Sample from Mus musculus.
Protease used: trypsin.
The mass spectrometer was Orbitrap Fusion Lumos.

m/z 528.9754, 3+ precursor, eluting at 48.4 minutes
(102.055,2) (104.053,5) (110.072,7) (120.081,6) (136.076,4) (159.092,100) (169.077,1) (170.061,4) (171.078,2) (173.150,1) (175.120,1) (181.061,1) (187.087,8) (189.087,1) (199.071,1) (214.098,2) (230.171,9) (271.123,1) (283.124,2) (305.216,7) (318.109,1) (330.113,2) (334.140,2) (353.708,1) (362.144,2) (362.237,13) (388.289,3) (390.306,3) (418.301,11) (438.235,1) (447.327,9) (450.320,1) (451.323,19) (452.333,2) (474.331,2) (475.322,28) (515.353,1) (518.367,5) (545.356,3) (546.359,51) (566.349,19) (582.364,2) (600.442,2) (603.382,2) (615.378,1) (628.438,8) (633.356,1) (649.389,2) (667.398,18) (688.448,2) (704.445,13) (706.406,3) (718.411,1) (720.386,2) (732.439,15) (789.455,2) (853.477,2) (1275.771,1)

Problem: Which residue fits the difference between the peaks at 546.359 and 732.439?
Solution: The observed gap, 186.080, agrees with the residue mass of tryptophan (W), 186.079.

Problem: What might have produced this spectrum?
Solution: (+304.21)-GIAWWTDK(+304.21)
Probability: 99%
Other possibilities: none

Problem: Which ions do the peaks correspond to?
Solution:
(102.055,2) [none] (104.053,5) [none] (110.072,7) [none] (120.081,6) [none] (136.076,4) [none] (159.092,100) [W immonium] (169.077,1) [none] (170.061,4) [none] (171.078,2) [none] (173.150,1) [none] (175.120,1) [none] (181.061,1) [none] (187.087,8) [none] (189.087,1) [none] (199.071,1) [none] (214.098,2) [none] (230.171,9) [none] (271.123,1) [none] (283.124,2) [none] (305.216,7) [whole tag] (318.109,1) [none] (330.113,2) [none] (334.140,2) [none] (353.708,1) [none] (362.144,2) [none] (362.237,13) [b1] (388.289,3) [none] (390.306,3) [none] (418.301,11) [none] (438.235,1) [none] (447.327,9) [a2] (450.320,1) [none] (451.323,19) [y1] (452.333,2) [none] (474.331,2) [none] (475.322,28) [b2] (515.353,1) [none] (518.367,5) [a3] (545.356,3) [none] (546.359,51) [b3] (566.349,19) [y2] (582.364,2) [none] (600.442,2) [none] (603.382,2) [none] (615.378,1) [none] (628.438,8) [none] (633.356,1) [none] (649.389,2) [y3-H2O] (667.398,18) [y3] (688.448,2) [none] (704.445,13) [a4] (706.406,3) [none] (718.411,1) [none] (720.386,2) [none] (732.439,15) [b4] (789.455,2) [none] (853.477,2) [y4] (1275.771,1) [none]

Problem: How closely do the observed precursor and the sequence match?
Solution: Theoretical m/z = 528.9725, thus error = +5.5 ppm.

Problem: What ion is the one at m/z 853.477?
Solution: The signal at m/z 853.477 corresponds to y4, namely the last 4 residues (WTDK), charge 1+.

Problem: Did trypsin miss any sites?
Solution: It has none.